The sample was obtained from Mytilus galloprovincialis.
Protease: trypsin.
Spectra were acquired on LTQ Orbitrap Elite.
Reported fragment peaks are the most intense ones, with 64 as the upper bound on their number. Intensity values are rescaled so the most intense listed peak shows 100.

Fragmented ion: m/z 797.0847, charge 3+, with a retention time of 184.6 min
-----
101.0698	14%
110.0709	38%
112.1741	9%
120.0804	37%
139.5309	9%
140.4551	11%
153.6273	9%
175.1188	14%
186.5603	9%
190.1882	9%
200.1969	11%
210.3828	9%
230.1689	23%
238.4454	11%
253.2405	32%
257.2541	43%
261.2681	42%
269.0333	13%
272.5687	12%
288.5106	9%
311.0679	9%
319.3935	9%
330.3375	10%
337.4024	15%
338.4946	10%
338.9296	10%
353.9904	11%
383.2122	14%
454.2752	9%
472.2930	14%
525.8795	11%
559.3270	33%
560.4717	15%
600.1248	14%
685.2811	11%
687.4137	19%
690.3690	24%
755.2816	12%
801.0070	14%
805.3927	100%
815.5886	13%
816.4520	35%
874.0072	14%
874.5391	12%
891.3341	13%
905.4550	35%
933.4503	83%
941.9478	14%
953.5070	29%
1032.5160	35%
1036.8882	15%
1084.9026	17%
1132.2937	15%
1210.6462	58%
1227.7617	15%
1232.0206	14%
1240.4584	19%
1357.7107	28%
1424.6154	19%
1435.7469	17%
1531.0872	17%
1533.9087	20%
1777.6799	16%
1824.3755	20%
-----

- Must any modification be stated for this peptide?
  Yes, specifically a TMT 6/10/11-plex tag on the N-terminus.

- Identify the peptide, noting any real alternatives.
  [+229.1629]-ELSMDQVFGSLHEQLTGIR
Estimated probability: 0.99

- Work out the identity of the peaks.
  * 101.0698 = imm Q
* 110.0709 = imm H
* 120.0804 = imm F
* 175.1188 = y1
* 230.1689 = intact tag
* 472.2930 = b2
* 559.3270 = b3
* 687.4137 = y6
* 690.3690 = b4
* 805.3927 = b5
* 816.4520 = y7
* 905.4550 = a6
* 933.4503 = b6
* 953.5070 = y8
* 1032.5160 = b7
* 1210.6462 = y11
* 1357.7107 = y12

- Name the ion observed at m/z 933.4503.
  The ion at m/z 933.4503 is b6, corresponding to the first 6 residues (ELSMDQ), charge 1+.

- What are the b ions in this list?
  b2, b3, b4, b5, b6 and b7.

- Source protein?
  Golgin subfamily B member 1 (MGAL_10B045670, A0A8B6HSS0), residues 174 to 192.

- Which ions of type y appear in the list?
  y1, y6, y7, y8, y11 and y12.